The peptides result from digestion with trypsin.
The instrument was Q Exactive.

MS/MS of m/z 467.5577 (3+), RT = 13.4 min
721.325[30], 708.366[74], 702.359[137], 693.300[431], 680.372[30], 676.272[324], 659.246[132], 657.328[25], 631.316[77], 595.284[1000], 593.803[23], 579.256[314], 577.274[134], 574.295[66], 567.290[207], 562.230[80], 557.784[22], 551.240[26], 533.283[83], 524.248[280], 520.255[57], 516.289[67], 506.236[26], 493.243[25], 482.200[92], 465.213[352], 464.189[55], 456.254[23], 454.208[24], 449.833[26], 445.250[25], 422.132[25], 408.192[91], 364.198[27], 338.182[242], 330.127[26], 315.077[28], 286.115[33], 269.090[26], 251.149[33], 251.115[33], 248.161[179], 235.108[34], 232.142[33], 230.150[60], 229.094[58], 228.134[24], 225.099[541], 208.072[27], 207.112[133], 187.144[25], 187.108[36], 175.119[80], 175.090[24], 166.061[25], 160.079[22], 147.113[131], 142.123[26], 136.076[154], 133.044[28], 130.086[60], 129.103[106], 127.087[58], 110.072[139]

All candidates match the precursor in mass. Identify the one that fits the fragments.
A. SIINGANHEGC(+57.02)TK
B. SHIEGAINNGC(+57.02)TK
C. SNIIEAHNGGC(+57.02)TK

Chosen: B (SHIEGAINNGC(+57.02)TK).

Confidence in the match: 99%
Peak labels: 595.284: b6+; 225.099: b2+; 693.300: y6+; 465.213: y4+; 676.272: y6-NH3+; 579.256: y5+; 524.248: b5+; 338.182: b3+; 567.290: a6+; 248.161: y2+; 110.072: Imm-H; 577.274: b6-H2O+; 147.113: y1+; 129.103: y1-H2O+; 408.192: y3+; 562.230: y5-NH3+; 708.366: b7+; 130.086: y1-NH3+; 230.150: y2-H2O+; 229.094: NN internal; 286.115: NNG internal; 251.149: HI internal; 680.372: a7+; 133.044: Imm-C(cam); 506.236: b5-H2O+; 228.134: IN internal